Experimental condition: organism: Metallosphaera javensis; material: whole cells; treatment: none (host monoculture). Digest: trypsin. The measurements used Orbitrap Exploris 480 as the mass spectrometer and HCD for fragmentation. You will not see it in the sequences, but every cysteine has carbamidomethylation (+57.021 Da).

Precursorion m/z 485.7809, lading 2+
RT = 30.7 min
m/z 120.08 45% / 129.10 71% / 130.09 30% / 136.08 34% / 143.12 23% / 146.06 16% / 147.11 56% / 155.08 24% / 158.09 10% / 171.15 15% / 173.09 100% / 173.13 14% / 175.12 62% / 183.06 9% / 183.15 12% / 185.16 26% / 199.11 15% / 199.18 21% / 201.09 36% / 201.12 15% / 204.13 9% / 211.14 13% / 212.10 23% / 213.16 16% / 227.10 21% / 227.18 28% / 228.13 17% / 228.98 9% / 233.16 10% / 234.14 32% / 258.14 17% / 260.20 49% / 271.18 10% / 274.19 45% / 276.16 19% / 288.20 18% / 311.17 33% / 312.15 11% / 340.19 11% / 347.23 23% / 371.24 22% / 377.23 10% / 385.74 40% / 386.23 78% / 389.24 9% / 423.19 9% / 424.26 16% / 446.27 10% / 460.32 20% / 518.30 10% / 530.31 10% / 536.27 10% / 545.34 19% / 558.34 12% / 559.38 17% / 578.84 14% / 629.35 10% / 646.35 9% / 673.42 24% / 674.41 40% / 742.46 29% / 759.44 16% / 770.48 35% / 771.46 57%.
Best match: AEPNVILSK, probability 0.99
PTMs: none
Chemical formula: C43H75N11O14
Calculated mass: 969.5495 Da
Precursor mass error: -2.3 ppm
Matched intensity: 34%
Bonds covered: 7 of 8
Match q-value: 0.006
Stretches of unproven order: A1-E2
Marked peaks: y1 (147.11) | y2 (234.14) | y3 (347.23) | y4 (460.32) | y5 (559.38) | y6 (673.42) | y7 (770.48) | y7^2 (385.74) | b2 (201.09) | y1-18 (129.10) | y1-17 (130.09) | y7-17^2 (377.23) | a2 (173.09) | internal-PNV (311.17) | internal-PNVI (424.26)